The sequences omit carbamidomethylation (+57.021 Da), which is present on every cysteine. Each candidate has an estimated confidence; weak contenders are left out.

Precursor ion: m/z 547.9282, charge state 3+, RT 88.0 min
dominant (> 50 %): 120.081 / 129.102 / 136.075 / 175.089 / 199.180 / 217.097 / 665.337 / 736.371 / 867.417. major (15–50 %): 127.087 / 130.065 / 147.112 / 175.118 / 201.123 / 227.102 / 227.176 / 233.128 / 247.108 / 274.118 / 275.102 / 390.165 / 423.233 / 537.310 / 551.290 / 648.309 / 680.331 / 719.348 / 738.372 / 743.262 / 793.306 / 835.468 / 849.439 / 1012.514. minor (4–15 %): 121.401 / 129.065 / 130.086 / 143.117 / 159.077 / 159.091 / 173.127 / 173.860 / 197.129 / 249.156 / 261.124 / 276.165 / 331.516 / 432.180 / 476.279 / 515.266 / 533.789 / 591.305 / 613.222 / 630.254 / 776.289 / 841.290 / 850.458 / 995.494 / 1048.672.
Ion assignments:
120.081: imm. F
136.075: imm. Y
175.089: a2
175.118: y1
227.102: int. PE
276.165: y2
390.165: int. PEY
423.233: y3
551.290: y4
613.222: b6-NH3
630.254: b6
648.309: y5-NH3
665.337: y5
719.348: y6-NH3
736.371: y6
776.289: b7-NH3
793.306: b7
995.494: y8-NH3
1012.514: y8
Proposed sequence: AMNSPEYIANQFTR - 0.99
PTMs: none
Molecular formula: C71H108N20O23S
Monoisotopic mass: 1640.7617 Da
Precursor error: +0.7 ppm
Intensity explained: 43%
Taxon: Bacillus atrophaeus
Precursor neutral mass: 1640.763 Da
Residues whose order the peaks leave open: A1-E6
Further peaks fit a co-eluting peptide: LIEFDSITR [z=2] - b2 227.176, y4 476.279, y5 591.305, y6 738.372, y7 867.417

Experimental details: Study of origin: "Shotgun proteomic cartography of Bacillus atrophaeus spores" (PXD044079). Sample: Bacillus atrophaeus ATCC 9372. Spore proteins briefly migrated on SDS-PAGE, excised as a single band, trypsin digested, and analysed by LC-MS/MS on a Q Exactive HF. Sample conditions: strain: ATCC 9372; material: spores; extract: SDS-PAGE single band, trypsin digest. The proteins had been digested by trypsin. The mass spectrometer used for acquisition was Q Exactive HF.